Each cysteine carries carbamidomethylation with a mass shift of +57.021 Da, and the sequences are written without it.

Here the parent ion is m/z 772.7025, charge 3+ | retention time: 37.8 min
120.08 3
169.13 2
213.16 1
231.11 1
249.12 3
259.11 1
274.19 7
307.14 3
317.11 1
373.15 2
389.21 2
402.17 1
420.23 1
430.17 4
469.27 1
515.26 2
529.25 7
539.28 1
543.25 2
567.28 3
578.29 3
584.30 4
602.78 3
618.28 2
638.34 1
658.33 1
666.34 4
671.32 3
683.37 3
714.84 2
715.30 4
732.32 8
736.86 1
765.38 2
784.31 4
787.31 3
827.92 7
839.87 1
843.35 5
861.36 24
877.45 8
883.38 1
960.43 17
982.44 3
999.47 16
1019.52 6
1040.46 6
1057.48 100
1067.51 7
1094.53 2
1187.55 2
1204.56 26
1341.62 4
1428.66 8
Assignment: VLANADVSNDLFPVENNDDVR
ID confidence: high, 99%
PTMs: none; Calculated mass: 2315.1030 Da; Matched intensity: 73%; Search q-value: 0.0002; Observed mass: 2315.086 Da; Residues the ladder does not order: V1-L2, A3-D6, S8-D10, N17-D18, V20-R21
Labelled peaks:
mz,ion
274.19,y2
389.21,y3
618.28,y5
732.32,y6
861.36,y7
960.43,y8
1057.48,y9
529.25,y9(2+)
1204.56,y10
602.78,y10(2+)
213.16,b2
584.30,b6
683.37,b7
999.47,b10
715.30,y6-17
843.35,y7-18
1040.46,y9-17
567.28,b6-17
666.34,b7-17
982.44,b10-17
317.11,internal SND
120.08,immonium F

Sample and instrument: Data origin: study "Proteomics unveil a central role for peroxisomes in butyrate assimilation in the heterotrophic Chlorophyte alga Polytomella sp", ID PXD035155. The sample was obtained from Polytomella sp. SAG 198.80. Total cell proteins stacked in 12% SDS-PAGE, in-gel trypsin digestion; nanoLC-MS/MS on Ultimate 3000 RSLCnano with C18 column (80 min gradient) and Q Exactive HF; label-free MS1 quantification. Experimental condition: strain: SAG 198.80; material: cells; medium: HAP medium with acetate (1 gC/L); time: exponential growth phase. Protease: trypsin. The measurements were made on Q Exactive HF.